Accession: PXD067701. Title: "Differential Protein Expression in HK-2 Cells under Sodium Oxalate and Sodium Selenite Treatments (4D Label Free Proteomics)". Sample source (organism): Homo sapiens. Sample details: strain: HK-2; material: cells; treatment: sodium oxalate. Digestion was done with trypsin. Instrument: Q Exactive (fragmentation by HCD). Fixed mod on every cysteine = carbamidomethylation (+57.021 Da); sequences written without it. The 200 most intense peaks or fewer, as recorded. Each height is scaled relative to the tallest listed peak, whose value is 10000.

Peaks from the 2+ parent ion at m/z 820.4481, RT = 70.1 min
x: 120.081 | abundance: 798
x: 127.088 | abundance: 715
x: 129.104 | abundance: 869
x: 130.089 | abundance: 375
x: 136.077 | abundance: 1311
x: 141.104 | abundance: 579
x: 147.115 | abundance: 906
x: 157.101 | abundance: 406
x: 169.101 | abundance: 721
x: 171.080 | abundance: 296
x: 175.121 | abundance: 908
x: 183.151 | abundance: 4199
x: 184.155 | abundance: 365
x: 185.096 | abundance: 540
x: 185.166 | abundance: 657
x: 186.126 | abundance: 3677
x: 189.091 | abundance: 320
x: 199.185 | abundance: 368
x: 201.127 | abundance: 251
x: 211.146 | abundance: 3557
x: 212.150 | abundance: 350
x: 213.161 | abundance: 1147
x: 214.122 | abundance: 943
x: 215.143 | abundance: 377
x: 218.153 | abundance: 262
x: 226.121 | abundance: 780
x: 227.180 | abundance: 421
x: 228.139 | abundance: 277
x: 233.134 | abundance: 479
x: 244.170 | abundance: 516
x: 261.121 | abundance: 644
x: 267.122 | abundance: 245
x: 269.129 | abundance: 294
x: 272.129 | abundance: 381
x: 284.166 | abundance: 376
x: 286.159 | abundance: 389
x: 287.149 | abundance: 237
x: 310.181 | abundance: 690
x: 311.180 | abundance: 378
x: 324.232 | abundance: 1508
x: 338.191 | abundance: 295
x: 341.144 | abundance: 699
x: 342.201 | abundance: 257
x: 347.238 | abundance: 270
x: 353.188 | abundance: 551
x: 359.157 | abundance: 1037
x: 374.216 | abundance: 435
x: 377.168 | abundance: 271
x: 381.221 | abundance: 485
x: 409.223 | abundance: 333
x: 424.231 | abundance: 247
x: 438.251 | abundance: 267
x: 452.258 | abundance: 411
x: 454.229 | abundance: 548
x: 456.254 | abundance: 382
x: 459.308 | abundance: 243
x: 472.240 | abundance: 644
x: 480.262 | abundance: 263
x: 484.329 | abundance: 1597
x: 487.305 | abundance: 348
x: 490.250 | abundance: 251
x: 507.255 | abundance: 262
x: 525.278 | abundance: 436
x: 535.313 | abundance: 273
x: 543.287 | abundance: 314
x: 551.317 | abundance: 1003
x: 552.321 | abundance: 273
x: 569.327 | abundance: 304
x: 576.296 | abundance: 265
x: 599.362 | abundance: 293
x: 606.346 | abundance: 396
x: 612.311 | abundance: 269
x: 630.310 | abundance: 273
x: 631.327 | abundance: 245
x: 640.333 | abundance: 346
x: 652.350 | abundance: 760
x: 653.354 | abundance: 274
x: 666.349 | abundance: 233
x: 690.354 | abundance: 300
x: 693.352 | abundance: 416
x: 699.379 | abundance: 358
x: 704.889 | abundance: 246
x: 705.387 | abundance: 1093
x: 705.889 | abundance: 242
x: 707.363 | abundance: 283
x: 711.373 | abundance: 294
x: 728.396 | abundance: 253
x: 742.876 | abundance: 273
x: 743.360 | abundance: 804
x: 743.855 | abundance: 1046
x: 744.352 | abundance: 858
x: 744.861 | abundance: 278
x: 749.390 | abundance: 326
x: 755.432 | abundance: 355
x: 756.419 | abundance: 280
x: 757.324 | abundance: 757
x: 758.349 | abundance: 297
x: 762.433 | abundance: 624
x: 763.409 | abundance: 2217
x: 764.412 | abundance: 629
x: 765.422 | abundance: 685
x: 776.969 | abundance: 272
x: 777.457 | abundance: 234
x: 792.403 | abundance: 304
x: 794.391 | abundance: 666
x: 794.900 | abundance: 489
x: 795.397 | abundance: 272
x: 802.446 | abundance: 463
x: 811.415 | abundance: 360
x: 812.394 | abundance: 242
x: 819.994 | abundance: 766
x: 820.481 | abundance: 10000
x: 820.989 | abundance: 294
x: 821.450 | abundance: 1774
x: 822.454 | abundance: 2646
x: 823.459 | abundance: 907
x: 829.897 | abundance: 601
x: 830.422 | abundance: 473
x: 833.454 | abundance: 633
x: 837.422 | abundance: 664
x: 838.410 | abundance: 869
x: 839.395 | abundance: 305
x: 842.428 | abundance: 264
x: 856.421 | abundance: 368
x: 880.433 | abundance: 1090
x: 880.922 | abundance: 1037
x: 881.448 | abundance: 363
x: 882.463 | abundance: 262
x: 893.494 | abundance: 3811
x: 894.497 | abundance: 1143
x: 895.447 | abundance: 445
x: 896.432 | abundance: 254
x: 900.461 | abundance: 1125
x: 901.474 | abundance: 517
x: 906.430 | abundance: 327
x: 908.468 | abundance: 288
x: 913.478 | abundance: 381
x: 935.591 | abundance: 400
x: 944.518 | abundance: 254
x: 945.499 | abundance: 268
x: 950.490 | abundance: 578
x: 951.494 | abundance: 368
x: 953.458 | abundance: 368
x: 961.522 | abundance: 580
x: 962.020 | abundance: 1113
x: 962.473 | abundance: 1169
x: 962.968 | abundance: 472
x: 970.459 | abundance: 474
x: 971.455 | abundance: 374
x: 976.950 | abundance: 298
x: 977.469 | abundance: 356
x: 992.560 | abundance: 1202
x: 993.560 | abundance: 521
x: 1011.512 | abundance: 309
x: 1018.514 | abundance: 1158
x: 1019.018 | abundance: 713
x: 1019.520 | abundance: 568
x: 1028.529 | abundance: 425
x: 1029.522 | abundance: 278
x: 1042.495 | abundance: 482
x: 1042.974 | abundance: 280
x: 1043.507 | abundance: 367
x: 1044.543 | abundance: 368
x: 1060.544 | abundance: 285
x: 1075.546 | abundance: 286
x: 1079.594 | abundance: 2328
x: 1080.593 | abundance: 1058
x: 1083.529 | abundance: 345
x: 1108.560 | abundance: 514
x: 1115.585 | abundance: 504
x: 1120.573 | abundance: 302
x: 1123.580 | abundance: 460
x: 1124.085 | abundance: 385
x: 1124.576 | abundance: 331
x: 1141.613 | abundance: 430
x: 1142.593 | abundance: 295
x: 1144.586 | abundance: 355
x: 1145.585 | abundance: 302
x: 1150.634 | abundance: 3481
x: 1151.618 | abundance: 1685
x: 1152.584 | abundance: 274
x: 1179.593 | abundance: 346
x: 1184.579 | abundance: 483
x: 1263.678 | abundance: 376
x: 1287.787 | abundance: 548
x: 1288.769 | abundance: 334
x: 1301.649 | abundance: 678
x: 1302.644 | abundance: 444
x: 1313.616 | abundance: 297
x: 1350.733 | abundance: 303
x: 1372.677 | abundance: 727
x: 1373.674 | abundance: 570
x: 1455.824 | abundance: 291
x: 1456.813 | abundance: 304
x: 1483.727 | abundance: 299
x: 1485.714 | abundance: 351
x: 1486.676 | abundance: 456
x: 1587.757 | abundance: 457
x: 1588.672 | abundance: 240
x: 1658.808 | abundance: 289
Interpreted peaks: 175.121 -> y1 +R | 338.191 -> y2 +Y | 409.223 -> y3 +A | 480.262 -> y4 +A | 652.350 -> y6 +TA | 822.454 -> y8 +GL | 893.494 -> y9 +A | 992.560 -> y10 +V | 1079.594 -> y11 +S | 1150.634 -> y12 +A | 189.091 -> b2 +ST | 377.168 -> b4 +TS | 490.250 -> b5 +I | 438.251 -> y9-H2O(2+) | 171.080 -> b2-H2O | 272.129 -> b3-H2O | 359.157 -> b4-H2O | 472.240 -> b5-H2O | 543.287 -> b6-H2O | 630.310 -> b7-H2O | 214.122 -> internal-AAA | 228.139 -> internal-VAG | 136.077 -> imm Y | 653.354 -> y6 13C | 823.459 -> y8 13C | 894.497 -> y9 13C | 993.560 -> y10 13C | 1080.593 -> y11 13C
Putative peptide: STTSIASVAGLTAAAYR [confident, 99%]
Formula: C70H118N20O25
Calculated mass: 1638.8577 Da
Precursor error: +14.6 ppm
Protein: NADH dehydrogenase [ubiquinone] 1 alpha subcomplex subunit 11 (NDUFA11, Q86Y39)
Protein positions: 24-40
Organism: Homo sapiens
Measured neutral mass: 1638.882 Da
Peptide ends: one end was not made by the enzyme
Order taken from the database: S1-T2, T3-S4, G10-L11, T12-A13